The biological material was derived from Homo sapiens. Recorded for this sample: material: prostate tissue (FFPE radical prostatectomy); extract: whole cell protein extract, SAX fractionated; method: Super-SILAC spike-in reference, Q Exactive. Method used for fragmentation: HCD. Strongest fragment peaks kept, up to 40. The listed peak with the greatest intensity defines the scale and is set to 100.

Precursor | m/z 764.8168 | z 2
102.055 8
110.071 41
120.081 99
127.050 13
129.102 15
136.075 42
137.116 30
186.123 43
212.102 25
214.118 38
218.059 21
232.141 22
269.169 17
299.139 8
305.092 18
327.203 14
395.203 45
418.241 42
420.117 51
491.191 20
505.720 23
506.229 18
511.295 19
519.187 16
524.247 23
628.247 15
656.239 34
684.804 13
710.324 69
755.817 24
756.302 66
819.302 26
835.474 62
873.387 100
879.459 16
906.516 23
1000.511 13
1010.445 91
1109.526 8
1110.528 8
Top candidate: C(cam)GSDVHYWEYGR
Assignment confidence: 99%
Precursor mass error: -0.7 ppm
Intensity explained: 63%
Bonds covered: 10 of 11
From protein: Sorbitol dehydrogenase (SORD, Q00796)
Residues: 45-56
Residues whose order the peaks leave open: G11-R12
Peak assignments:
* 102.055 = imm. E
* 110.071 = imm. H
* 136.075 = imm. Y
* 218.059 = b2
* 232.141 = y2
* 305.092 = b3
* 395.203 = y3
* 420.117 = b4
* 491.191 = a5
* 505.720 = y7 2+
* 506.229 = y4-H2O
* 519.187 = b5
* 524.247 = y4
* 628.247 = a6
* 656.239 = b6
* 684.804 = y11 2+
* 710.324 = y5
* 755.817 = p-H2O 2+
* 756.302 = p-NH3 2+
* 819.302 = b7
* 873.387 = y6
* 1010.445 = y7
* 1109.526 = y8
* 1110.528 = y8 isotope